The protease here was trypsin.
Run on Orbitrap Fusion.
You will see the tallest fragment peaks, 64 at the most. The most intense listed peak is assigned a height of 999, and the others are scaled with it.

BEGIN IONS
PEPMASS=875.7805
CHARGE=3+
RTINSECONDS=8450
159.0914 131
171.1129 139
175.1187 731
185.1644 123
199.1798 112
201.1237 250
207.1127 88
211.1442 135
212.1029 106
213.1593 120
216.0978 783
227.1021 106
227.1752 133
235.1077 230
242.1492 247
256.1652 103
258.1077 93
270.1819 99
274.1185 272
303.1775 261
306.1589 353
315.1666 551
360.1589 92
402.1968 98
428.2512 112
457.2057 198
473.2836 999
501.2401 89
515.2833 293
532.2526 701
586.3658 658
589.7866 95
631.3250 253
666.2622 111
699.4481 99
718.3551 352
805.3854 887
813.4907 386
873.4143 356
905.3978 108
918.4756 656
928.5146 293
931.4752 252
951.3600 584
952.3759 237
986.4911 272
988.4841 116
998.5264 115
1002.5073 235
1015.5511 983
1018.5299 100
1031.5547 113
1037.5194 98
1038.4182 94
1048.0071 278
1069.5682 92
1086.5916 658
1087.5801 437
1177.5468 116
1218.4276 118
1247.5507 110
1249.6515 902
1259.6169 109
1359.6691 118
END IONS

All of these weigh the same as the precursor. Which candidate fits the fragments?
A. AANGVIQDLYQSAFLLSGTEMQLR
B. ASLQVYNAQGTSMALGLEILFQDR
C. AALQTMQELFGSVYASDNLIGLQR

C; AALQTMQELFGSVYASDNLIGLQR. Matched b and y ions stand at 2 for A, 1 for B and 13 for C.

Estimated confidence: almost certain, 99%
Matched peaks:
* 175.12 = y1+
* 303.18 = y2+
* 473.28 = y4+
* 586.37 = y5+
* 699.45 = y6+
* 813.49 = y7+
* 928.51 = y8+
* 1015.55 = y9+
* 1086.59 = y10+
* 1249.65 = y11+
* 256.17 = b3+
* 873.41 = b8+
* 986.49 = b9+
* 998.53 = y9-NH3+
* 1069.57 = y10-NH3+
* 1259.62 = b12-H2O+
* 1359.67 = b13-NH3+